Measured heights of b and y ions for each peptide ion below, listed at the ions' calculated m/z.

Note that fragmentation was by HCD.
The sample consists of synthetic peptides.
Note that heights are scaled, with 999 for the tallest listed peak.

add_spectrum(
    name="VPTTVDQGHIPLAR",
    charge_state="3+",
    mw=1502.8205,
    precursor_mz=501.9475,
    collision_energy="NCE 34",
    masses=[175.119, 197.128, 228.650, 246.156, 353.722, 359.240, 382.232, 399.224, 446.262, 456.293, 498.292, 503.775, 553.309, 569.377, 603.833, 613.319, 654.357, 702.883, 706.436, 763.457, 891.516, 1006.543, 1105.611, 1206.659, 1307.707],
    heights=[308, 107, 20, 26, 31, 23, 15, 13, 122, 999, 17, 108, 107, 199, 189, 18, 254, 56, 93, 176, 73, 190, 58, 23, 12],
    label=["y1", "b2", "y4++", "y2", "y6++", "y3", "y7++", "b4", "y8++", "y4", "b5", "y9++", "y10++", "y5", "y11++", "b6", "y12++", "y13++", "y6", "y7", "y8", "y9", "y10", "y11", "y12"]
)

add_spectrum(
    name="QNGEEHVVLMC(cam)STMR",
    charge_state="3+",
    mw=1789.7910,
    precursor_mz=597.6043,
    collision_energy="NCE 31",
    masses=[175.119, 204.107, 243.109, 300.130, 306.159, 327.639, 348.141, 393.159, 397.675, 407.207, 447.209, 494.239, 499.235, 503.751, 569.271, 617.299, 654.270, 681.820, 695.274, 774.852, 785.310, 794.343, 808.847, 831.873, 893.411, 898.394, 997.463, 1096.531],
    heights=[759, 52, 43, 37, 108, 31, 79, 52, 70, 223, 74, 375, 17, 47, 27, 173, 999, 63, 116, 161, 984, 40, 9, 29, 28, 363, 566, 67],
    label=["y1", "y3++", "b2", "b3", "y2", "y5++", "b6++", "y6++", "b7++", "y3", "b8++", "y4", "y8++", "b9++", "b10++", "y10++", "y5", "y11++", "b6", "y13++", "y6", "b7", "b14++", "y14++", "b8", "y7", "y8", "y9"]
)

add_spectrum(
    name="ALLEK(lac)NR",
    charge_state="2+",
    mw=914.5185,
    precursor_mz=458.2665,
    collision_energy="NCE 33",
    masses=[175.119, 185.128, 289.162, 298.213, 366.206, 489.278, 618.321, 731.405, 844.489],
    heights=[181, 243, 88, 21, 52, 383, 697, 999, 37],
    label=["y1", "b2", "y2", "b3", "y5++", "y3", "y4", "y5", "y6"]
)

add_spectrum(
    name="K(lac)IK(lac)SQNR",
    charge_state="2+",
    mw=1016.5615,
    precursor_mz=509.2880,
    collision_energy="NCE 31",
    masses=[175.119, 289.162, 314.207, 352.688, 409.230, 417.220, 504.252, 514.324, 601.356, 704.369, 729.414, 817.453, 843.457],
    heights=[67, 39, 164, 40, 47, 55, 427, 115, 9, 999, 2, 189, 2],
    label=["y1", "y2", "b2", "y5++", "y6++", "y3", "y4", "b3", "b4", "y5", "b5", "y6", "b6"]
)

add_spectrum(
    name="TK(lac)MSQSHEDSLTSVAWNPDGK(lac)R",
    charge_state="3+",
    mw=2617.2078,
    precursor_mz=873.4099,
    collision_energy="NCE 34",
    masses=[175.119, 302.171, 432.257, 433.212, 547.283, 602.251, 644.336, 658.793, 735.334, 758.379, 872.393, 942.448, 944.458, 1015.496, 1114.564, 1116.463, 1201.596, 1203.495, 1302.644, 1504.658, 1674.764],
    heights=[496, 616, 666, 97, 110, 131, 999, 72, 119, 417, 56, 57, 696, 551, 83, 79, 117, 108, 89, 84, 92],
    label=["y1", "b2", "y3", "b3", "y4", "b10++", "y5", "b11++", "b6", "y6", "b7", "y16++", "y7", "y8", "y9", "b9", "y10", "b10", "y11", "b13", "b15"]
)

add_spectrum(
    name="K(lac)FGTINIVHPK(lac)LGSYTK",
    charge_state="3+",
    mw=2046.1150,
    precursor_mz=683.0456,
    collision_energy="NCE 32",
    masses=[147.113, 248.160, 310.176, 348.192, 405.213, 411.224, 423.740, 483.269, 498.256, 506.261, 541.803, 551.798, 555.277, 590.330, 619.345, 657.874, 668.361, 690.388, 714.896, 733.388, 746.930, 771.438, 775.440, 818.956, 821.962, 846.472, 850.473, 868.477, 900.488, 924.007, 965.530, 1082.599, 1102.589, 1179.652, 1201.658, 1314.742, 1428.785],
    heights=[550, 324, 9, 462, 185, 127, 39, 166, 48, 73, 38, 73, 283, 6, 57, 77, 69, 118, 244, 10, 18, 146, 42, 15, 136, 38, 989, 131, 3, 433, 999, 4, 327, 31, 408, 71, 30],
    label=["y1", "y2", "b5++", "b2", "b3", "y3", "b7++", "y8++", "y4", "b4", "b9++", "y9++", "y5", "b10++", "b5", "y11++", "y6", "b11++", "y12++", "b6", "b12++", "y13++", "b13++", "b14++", "y14++", "b7", "y15++", "y7", "b15++", "y16++", "y8", "b9", "y9", "b10", "y10", "y11", "y12"]
)

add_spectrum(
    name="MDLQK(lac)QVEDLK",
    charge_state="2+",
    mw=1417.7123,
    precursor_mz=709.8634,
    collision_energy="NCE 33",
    masses=[147.113, 247.075, 260.197, 360.159, 375.224, 488.217, 504.266, 603.335, 688.333, 731.393, 931.509, 1059.568, 1172.652],
    heights=[630, 779, 499, 251, 343, 128, 258, 473, 261, 468, 999, 269, 188],
    label=["y1", "b2", "y2", "b3", "y3", "b4", "y4", "y5", "b5", "y6", "y7", "y8", "y9"]
)